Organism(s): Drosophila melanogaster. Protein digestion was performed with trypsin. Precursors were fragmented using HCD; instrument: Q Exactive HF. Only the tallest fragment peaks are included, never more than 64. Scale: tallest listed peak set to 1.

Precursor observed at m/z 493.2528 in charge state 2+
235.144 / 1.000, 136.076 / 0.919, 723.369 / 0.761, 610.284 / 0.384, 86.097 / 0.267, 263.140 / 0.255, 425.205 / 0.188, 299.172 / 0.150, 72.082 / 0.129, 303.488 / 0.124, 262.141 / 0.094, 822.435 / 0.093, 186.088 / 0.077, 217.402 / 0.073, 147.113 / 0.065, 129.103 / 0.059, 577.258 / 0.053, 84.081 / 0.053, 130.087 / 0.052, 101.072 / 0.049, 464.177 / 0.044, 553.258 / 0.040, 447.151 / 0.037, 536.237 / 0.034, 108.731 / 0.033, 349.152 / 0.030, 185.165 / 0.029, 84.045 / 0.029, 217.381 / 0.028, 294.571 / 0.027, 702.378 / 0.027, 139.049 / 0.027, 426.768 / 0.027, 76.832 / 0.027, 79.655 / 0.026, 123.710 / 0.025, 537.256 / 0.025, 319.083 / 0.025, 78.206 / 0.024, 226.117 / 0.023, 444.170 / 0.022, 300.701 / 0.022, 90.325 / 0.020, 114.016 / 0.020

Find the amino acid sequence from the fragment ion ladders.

The precursor ion (m/z 493.2528, charge 2+) has a neutral mass of 984.491 Da.

y ions read from the C-terminal end; the starting point is water plus a proton (19.018):
y1 147.113: +128.095 = K
y2 262.141: +115.028 = D
y3 425.205: +163.064 = Y
y4 553.258: +128.053 = Q
y5 610.284: +57.026 = G
y6 723.369: +113.085 = L/I
y7 822.435: +99.066 = V
What is left from the last y ion to MH+: 163.06 = Y

The spectrum is assigned to YVIGQYDK, calculated mass 984.492 Da. Caveat: nothing in these steps tells L from I.

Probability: 0.99
Identified fragments: 147.113 (y1), 262.141 (y2), 425.205 (y3), 553.258 (y4), 610.284 (y5), 723.369 (y6), 822.435 (y7), 263.140 (b2), 129.103 (y1-H2O), 130.087 (y1-NH3), 536.237 (y4-NH3), 235.144 (a2), 186.088 (internal GQ), 299.172 (internal IGQ), 349.152 (internal GQY), 464.177 (internal GQYD), 72.082 (imm. V), 84.045 (imm. Q-NH3), 84.081 (imm. K-NH3), 86.097 (imm. L/I), 101.072 (imm. Q), 136.076 (imm. Y)